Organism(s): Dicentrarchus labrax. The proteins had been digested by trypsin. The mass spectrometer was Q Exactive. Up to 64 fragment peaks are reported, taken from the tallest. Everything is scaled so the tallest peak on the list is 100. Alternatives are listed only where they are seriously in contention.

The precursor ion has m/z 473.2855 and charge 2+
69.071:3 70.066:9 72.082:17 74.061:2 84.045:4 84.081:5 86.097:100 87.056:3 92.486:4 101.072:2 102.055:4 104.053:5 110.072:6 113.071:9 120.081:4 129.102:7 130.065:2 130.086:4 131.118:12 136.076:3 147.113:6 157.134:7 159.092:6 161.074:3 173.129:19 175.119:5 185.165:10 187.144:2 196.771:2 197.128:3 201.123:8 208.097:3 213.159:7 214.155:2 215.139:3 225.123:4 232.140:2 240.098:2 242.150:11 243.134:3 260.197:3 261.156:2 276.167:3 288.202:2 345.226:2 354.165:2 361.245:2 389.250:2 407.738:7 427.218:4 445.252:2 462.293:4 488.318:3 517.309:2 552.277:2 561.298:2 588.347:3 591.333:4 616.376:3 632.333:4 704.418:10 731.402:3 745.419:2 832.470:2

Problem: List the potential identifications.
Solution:
  IQLETTIK [99%]

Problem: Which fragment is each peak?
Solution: Imm-L/I at 86.097, b2 at 242.150, y6 at 704.418, y7-H2O++ at 407.738, y1-H2O at 129.102, y1 at 147.113, Imm-K-NH3 at 84.081, Imm-E at 102.055, y5 at 591.333, b2-NH3 at 225.123, y4 at 462.293, y1-NH3 at 130.086, Imm-E-H2O at 84.045, internal LE at 243.134, internal TI-H2O at 197.128, y2 at 260.197, internal TI at 215.139, Imm-T at 74.061, a2 at 214.155, y3 at 361.245, Imm-Q at 101.072, y7 at 832.470, internal TI-CO at 187.144

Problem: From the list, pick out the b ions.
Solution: b2.

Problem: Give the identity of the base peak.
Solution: m/z 86.097 is assigned as Imm-L/I, that is, the immonium ion of leucine or isoleucine.